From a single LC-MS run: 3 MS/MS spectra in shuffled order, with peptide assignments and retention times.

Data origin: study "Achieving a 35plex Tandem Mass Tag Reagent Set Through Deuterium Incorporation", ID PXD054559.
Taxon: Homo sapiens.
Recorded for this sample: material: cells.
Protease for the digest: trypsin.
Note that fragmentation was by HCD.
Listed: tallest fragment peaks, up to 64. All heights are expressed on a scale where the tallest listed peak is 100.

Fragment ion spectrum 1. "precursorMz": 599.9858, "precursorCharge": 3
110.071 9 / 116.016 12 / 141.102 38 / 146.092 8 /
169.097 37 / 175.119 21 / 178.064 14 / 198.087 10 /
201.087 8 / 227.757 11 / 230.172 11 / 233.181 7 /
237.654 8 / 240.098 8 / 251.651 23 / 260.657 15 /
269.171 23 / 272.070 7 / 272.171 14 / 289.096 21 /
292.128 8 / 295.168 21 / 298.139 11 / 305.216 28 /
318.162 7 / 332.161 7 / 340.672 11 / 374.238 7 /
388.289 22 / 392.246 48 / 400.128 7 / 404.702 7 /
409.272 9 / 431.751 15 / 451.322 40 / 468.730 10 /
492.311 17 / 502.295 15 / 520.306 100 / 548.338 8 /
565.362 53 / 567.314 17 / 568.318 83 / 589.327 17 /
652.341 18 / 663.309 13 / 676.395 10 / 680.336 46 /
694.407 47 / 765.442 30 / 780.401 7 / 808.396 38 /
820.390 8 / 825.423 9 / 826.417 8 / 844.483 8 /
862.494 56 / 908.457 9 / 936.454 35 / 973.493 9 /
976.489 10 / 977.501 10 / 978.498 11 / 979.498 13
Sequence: [TMTpro]-SQC[Carbamidomethyl]QQPAENK[TMTpro] [99%]
Marked peaks:
520.306	b(2)
862.494	y(5)
565.362	y(2)
392.246	b(1)
694.407	y(3)
680.336	b(3)
451.322	y(1)
141.102	internal PA-CO
808.396	b(4)
169.097	internal PA
936.454	b(5)
765.442	y(4)
305.216	intact tag
289.096	internal QC[Carbamidomethyl]
652.341	a(3)
492.311	a(2)
502.295	b(2)-H2O
431.751	y(5)(2+)
663.309	b(3)-NH3
298.139	internal PAE
676.395	y(3)-H2O
908.457	a(5)
548.338	y(2)-NH3
844.483	y(5)-H2O
201.087	internal AE
780.401	a(4)
Eluted at 11.2 min

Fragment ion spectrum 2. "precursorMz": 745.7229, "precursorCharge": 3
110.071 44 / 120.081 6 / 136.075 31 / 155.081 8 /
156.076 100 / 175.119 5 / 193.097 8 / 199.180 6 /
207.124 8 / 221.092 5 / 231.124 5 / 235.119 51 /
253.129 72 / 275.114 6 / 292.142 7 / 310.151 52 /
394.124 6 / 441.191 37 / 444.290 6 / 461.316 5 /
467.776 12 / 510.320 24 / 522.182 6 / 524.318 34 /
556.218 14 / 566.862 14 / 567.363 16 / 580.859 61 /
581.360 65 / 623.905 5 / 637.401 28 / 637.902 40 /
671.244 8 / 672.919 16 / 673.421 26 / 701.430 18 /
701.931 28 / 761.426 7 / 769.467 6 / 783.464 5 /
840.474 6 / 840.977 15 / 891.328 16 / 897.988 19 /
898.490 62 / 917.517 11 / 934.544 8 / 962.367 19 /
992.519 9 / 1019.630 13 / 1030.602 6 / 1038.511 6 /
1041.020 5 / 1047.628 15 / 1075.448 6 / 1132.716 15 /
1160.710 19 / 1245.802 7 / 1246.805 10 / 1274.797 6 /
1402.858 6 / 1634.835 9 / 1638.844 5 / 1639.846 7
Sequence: [TMTpro]-RPYGVGLLIAGYDDMGPH [99%]
Marked peaks:
156.076	y(1)
253.129	y(2)
581.360	b(8)(2+) iso1
580.859	b(8)(2+)
310.151	y(3)
235.119	y(2)-H2O
110.071	imm H
637.902	b(9)(2+) iso1
441.191	y(4)
524.318	b(7)(2+)
136.075	imm Y
637.401	b(9)(2+)
701.931	b(11)(2+) iso1
673.421	b(10)(2+) iso1
962.367	y(9)
897.988	b(14)(2+)
1160.710	b(8)
701.430	b(11)(2+)
672.919	b(10)(2+)
891.328	y(8)
1047.628	b(7)
1132.716	a(8)
556.218	y(5)
1019.630	a(7)
467.776	b(6)(2+)
917.517	b(6)-NH3
193.097	internal YG-CO
671.244	y(6)
934.544	b(6)
155.081	internal GP
292.142	y(3)-H2O
761.426	b(4)-NH3
1075.448	y(10)
394.124	internal YDD
840.474	b(13)(2+)
1030.602	b(7)-NH3
461.316	b(1)
221.092	internal YG
Eluted at 77.0 min

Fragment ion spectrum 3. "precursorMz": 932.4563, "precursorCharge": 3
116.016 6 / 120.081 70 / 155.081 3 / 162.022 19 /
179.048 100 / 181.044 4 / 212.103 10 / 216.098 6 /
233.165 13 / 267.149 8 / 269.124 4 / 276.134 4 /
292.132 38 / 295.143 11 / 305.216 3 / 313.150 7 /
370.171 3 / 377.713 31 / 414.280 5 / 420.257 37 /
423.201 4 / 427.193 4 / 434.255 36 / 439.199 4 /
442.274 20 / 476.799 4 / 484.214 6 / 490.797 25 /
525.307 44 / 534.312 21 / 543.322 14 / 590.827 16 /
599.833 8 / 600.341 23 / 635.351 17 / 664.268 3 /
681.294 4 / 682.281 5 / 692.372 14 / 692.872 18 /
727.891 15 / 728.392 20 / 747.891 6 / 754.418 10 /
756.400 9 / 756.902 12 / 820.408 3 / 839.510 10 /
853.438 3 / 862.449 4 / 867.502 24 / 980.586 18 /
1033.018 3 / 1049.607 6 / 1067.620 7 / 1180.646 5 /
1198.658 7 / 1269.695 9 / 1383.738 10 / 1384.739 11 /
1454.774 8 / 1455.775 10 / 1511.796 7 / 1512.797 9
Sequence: [TMTpro]-HTGPGILSMANAGPNTNGSQFFIC[Carbamidomethyl] [99%]
Marked peaks:
179.048	y(1)
120.081	imm F
525.307	b(2)-H2O
292.132	y(2)
434.255	b(6)(2+)
377.713	b(5)(2+)
490.797	b(7)(2+)
867.502	b(6)
600.341	b(3)
534.312	b(8)(2+)
442.274	b(1)
728.392	b(12)(2+) iso1
692.872	b(11)(2+) iso1
980.586	b(7)
635.351	b(10)(2+)
590.827	b(9)-H2O(2+)
727.891	b(12)(2+)
543.322	b(2)
692.372	b(11)(2+)
756.902	b(13)(2+) iso1
1384.739	b(11) iso1
295.143	internal FF
1383.738	b(11)
212.103	internal PN
754.418	b(5)
1455.775	b(12) iso1
839.510	a(6)
756.400	b(13)(2+)
1512.797	b(13) iso1
1269.695	b(10)
267.149	internal FF-CO
1454.774	b(12)
599.833	b(9)(2+)
1198.658	b(9)
1511.796	b(13)
1067.620	b(8)
313.150	internal PNT
747.891	b(13)-NH3(2+)
216.098	internal NT
1049.607	b(8)-H2O
484.214	internal PNTNG
414.280	a(1)
1180.646	b(9)-H2O
269.124	internal GPN
439.199	y(3)
423.201	internal QFF
427.193	internal PNTN
276.134	internal QF
155.081	internal GP
305.216	intact tag
370.171	internal GPNT
853.438	b(15)-NH3(2+)
1033.018	b(19)-NH3(2+)
Eluted at 82.9 min